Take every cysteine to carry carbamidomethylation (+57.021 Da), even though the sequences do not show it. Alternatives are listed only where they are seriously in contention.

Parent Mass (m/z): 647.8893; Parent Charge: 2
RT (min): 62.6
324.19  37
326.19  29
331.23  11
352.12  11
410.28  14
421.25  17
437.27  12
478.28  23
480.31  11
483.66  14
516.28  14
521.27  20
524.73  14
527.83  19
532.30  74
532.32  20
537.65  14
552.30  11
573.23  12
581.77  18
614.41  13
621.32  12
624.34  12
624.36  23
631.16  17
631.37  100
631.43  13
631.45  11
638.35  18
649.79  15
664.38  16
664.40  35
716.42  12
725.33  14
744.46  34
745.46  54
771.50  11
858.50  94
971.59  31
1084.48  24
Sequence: [Gln->pyro-Glu]-QIVLNLVSNALK [good, 90%]
Modifications: cyclisation to pyroglutamate on the N-terminus
Theoretical neutral mass: 1293.7656 Da
Precursor error: -1.2 ppm
Bond coverage: 4 of 11
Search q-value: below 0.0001
Organism: Caulobacter vibrioides
Neutral mass: 1293.764 Da
Stretches of unproven order: Q1-V3, V7-K12
Fragment matches: 324.19 b3 | 437.27 b4 | 631.37 y6 | 664.40 b6 | 744.46 y7 | 745.46 b7-18 | 858.50 y8 | 971.59 y9

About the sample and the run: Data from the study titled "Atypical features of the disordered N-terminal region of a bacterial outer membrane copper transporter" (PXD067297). Sample organism: Caulobacter vibrioides NA1000. Conditions of this sample: strain: NA1000; medium: PYE. The enzyme used for digestion was trypsin. Spectra from timsTOF Pro.